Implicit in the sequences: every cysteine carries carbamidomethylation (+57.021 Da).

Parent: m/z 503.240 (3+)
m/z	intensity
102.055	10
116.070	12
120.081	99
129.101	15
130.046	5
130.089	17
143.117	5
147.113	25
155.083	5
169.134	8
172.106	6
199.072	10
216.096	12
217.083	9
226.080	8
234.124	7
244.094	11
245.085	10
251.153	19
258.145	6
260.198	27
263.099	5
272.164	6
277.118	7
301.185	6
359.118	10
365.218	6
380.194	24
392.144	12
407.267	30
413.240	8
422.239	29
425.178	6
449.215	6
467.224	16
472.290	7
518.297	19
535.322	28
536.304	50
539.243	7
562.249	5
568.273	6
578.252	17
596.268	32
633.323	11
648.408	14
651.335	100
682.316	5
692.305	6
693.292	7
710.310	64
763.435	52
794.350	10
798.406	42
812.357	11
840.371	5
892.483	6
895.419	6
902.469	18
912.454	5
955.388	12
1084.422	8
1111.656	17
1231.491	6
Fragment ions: [(147.113, "y1 +K"), (260.198, "y2 +L"), (407.267, "y3 +F"), (536.304, "y4 +E"), (651.335, "y5 +D"), (798.406, "y6 +F"), (912.454, "y7 +N"), (251.153, "b2 +LH"), (380.194, "b3 +E"), (467.224, "b4 +S"), (596.268, "b5 +E"), (710.310, "b6 +N"), (129.101, "y1-18"), (518.297, "y4-18"), (633.323, "y5-18"), (895.419, "y7-17"), (449.215, "b4-18"), (578.252, "b5-18"), (692.305, "b6-18"), (693.292, "b6-17"), (955.388, "b8-17"), (1084.422, "b9-17"), (1231.491, "b10-17"), (568.273, "a5"), (682.316, "a6"), (199.072, "int(ES-18)"), (217.083, "int(ES)"), (244.094, "int(EN)"), (277.118, "int(EF)"), (392.144, "int(FDE)"), (102.055, "imm. E"), (120.081, "imm. F")]
ID: LHESENFDEFLK
Posterior probability: 99%
Modified residues: none; Chemical formula: C68H98N16O23; Intensity explained: 67%

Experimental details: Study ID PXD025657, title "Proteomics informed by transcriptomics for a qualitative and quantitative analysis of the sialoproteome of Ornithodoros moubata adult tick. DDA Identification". The sample material stems from Ornithodoros moubata. Recorded for this sample: material: saliva; time: adult. The digesting enzyme was trypsin. Run on TripleTOF 6600.